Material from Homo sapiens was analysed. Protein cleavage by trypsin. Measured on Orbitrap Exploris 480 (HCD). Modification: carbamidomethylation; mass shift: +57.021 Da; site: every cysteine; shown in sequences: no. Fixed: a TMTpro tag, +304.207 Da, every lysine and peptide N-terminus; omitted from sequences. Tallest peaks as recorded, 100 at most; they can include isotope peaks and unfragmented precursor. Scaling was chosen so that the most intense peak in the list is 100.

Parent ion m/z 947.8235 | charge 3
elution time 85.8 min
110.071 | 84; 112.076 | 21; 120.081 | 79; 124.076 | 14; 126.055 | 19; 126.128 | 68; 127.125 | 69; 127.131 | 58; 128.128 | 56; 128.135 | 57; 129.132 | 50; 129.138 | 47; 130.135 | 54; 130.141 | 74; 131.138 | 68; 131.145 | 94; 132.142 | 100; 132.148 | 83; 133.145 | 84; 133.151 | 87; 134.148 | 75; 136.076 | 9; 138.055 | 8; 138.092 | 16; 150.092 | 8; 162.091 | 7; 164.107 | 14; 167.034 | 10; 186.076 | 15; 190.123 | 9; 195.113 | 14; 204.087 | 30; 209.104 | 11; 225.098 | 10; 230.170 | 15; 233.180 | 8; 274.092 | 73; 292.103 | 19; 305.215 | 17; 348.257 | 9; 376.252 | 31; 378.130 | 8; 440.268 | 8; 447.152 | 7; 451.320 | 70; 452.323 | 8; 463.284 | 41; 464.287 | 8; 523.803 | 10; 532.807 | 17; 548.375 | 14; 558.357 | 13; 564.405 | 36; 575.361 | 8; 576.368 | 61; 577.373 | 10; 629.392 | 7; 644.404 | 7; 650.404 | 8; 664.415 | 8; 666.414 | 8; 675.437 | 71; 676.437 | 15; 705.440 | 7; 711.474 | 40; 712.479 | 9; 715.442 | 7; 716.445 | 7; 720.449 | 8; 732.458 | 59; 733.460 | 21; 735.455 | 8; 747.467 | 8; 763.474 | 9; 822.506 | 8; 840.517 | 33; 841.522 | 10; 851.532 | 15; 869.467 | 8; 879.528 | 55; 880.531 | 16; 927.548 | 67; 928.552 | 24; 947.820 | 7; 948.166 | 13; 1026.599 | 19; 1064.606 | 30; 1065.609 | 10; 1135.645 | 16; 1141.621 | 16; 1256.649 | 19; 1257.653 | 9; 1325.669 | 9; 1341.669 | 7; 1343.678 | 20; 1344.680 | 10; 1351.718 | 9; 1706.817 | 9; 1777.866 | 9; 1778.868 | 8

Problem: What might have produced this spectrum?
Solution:
#1 ASIVGFFDDSFSEAHSEFLK | near certain, 99%

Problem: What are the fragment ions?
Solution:
* 132.142 = tag reporter
* 131.145 = tag reporter
* 133.151 = tag reporter
* 110.071 = immonium H
* 133.145 = tag reporter
* 132.148 = tag reporter
* 120.081 = immonium F
* 134.148 = tag reporter
* 130.141 = tag reporter
* 675.437 = b4+
* 451.320 = y1+
* 127.125 = tag reporter
* 131.138 = tag reporter
* 126.128 = tag reporter
* 927.548 = y5+
* 576.368 = b3+
* 732.458 = b5+
* 127.131 = tag reporter
* 128.135 = tag reporter
* 128.128 = tag reporter
* 879.528 = b6+
* 130.135 = tag reporter
* 129.132 = tag reporter
* 129.138 = tag reporter
* 463.284 = b2+
* 711.474 = y3+
* 564.405 = y2+
* 840.517 = y4+
* 376.252 = b1+
* 1064.606 = y6+
* 928.552 = y5+ isotope
* 733.460 = b5+ isotope
* 1343.678 = b10+
* 1256.649 = b9+
* 1026.599 = b7+
* 305.215 = whole tag
* 532.807 = y6++
* 880.531 = b6+ isotope
* 1141.621 = b8+
* 1135.645 = y7+
* 851.532 = a6+
* 676.437 = b4+ isotope
* 548.375 = a3+
* 558.357 = b3-H2O+
* 209.104 = int. AH
* 225.098 = int. HS
* 1065.609 = y6+ isotope
* 841.522 = y4+ isotope
* 523.803 = y6-H2O++
* 577.373 = b3+ isotope
* 1344.680 = b10+ isotope
* 1777.866 = b14+
* 1257.653 = b9+ isotope
* 712.479 = y3+ isotope
* 1325.669 = b10-H2O+
* 348.257 = a1+
* 1351.718 = y9+
* 1706.817 = b13+
* 378.130 = int. FDD
* 464.287 = b2+ isotope
* 822.506 = y4-H2O+
* 1778.868 = b14+ isotope
* 452.323 = y1+ isotope
* 947.820 = p+++

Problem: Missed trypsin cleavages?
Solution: Count: 0.

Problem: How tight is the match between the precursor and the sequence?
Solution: m/z (calc) = 947.8245; error = -1.1 ppm.